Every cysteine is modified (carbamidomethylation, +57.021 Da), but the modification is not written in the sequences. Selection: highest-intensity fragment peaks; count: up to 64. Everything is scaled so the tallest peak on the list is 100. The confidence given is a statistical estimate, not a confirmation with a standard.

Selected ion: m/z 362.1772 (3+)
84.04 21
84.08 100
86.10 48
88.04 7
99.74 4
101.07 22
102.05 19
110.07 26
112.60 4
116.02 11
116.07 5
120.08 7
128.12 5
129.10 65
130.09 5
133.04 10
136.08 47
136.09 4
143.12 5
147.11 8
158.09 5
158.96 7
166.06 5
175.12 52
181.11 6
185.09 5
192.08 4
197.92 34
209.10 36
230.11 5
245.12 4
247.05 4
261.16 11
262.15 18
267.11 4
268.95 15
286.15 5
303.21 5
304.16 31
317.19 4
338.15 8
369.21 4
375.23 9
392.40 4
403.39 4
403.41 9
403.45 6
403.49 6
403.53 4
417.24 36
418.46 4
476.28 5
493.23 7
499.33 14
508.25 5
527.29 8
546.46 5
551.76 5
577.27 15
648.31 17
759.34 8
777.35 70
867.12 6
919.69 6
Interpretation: VAHEACIER (99%)
Molecular formula: C44H73N15O15S
Precursor error: -3.1 ppm
Cleavages seen: 7 of 8
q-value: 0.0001
Precursor neutral mass: 1083.510 Da
Assigned peaks:
175.12: y(1)
304.16: y(2)
417.24: y(3)
577.27: y(4)
648.31: y(5)
777.35: y(6)
493.23: y(8)^2+
508.25: b(5)
158.09: y(1)-17
286.15: y(2)-18
759.34: y(6)-18
143.12: a(2)
338.15: int. AHE
84.04: imm(E-18)
86.10: imm(L/I)
102.05: imm(E)
110.07: imm(H)
133.04: imm(C(cam))

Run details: Origin (species): Schistosoma mansoni. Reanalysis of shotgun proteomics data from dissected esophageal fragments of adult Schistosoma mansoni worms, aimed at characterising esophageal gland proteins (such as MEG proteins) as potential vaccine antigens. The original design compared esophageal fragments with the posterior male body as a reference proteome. Protease used: trypsin. Tandem mass spectra were obtained on Q Exactive HF.